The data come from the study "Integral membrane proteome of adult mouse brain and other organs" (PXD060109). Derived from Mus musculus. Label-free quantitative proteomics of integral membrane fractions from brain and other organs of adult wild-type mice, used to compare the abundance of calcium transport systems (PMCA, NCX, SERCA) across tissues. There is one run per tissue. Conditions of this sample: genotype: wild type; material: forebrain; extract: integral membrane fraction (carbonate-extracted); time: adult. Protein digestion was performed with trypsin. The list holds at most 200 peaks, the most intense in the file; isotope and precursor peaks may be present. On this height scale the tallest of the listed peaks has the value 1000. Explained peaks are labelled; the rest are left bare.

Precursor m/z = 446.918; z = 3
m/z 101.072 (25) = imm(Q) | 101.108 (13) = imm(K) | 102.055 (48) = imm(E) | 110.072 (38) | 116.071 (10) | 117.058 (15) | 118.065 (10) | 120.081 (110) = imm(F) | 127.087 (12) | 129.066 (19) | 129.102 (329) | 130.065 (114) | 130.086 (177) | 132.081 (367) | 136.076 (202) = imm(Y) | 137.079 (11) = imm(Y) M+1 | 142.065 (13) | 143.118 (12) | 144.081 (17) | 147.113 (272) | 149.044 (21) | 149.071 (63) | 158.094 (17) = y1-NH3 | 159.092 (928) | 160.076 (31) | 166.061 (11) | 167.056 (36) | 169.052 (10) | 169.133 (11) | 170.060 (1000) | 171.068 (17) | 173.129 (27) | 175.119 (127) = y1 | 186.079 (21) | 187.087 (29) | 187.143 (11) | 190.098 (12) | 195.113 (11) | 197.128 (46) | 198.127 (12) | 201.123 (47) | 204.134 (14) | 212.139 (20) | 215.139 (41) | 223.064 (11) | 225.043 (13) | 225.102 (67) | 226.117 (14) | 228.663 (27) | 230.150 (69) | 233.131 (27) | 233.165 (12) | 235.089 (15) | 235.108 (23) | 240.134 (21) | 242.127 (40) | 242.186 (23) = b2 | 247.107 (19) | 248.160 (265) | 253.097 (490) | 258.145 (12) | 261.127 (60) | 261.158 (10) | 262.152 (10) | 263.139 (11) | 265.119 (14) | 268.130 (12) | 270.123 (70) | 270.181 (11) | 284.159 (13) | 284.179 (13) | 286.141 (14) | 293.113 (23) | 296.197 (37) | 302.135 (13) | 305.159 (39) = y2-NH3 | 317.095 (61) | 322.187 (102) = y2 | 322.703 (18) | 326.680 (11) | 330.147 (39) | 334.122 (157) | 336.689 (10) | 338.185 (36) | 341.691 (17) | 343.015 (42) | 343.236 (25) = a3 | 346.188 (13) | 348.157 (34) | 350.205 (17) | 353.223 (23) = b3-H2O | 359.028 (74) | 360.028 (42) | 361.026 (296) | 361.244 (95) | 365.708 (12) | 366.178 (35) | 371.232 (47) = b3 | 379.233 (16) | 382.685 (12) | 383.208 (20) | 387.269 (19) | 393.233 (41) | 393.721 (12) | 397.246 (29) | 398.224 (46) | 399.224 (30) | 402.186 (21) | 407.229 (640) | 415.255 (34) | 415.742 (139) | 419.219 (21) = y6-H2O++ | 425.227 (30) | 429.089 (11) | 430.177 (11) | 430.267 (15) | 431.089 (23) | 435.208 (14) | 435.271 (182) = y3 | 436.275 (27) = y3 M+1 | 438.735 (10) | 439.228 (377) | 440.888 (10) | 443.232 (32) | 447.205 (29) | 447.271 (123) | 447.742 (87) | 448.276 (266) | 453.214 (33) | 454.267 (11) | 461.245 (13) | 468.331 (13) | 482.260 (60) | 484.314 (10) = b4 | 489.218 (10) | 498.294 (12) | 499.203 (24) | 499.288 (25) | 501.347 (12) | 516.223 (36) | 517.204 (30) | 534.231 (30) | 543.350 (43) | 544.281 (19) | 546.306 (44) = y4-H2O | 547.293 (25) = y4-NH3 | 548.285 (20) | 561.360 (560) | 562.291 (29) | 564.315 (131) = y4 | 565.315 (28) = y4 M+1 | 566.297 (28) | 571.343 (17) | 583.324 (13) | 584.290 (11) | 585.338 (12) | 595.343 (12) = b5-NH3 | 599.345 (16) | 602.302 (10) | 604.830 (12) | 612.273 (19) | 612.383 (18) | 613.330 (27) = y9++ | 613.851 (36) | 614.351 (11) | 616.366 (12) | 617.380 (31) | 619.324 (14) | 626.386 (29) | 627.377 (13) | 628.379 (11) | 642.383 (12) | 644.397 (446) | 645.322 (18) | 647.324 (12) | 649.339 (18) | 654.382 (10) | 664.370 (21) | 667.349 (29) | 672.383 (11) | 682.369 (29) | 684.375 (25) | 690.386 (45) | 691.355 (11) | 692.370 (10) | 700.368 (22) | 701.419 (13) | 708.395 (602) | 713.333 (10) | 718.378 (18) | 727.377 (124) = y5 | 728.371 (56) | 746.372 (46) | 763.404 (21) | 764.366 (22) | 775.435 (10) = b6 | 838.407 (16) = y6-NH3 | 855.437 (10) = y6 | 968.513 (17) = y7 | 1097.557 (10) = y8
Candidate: IKEIQYEIFR (0.90)
PTMs: none
Formula: C63H99N15O17
Intensity explained: 12%
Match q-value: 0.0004
Source protein: Teneurin-3 (Tenm3, Q9WTS6)
Location: 2103-2112
Precursor neutral mass: 1337.732 Da
Order not shown by the fragments: none
Another precursor seems to contribute: WM[Oxidation]LSLTK, 2+, precursor 447.74. Ions: y1 147.113, y2 248.160, b2 334.122, y3 361.244, b3 447.205, y4 448.276, y5 561.360, b5 647.324, y6 708.395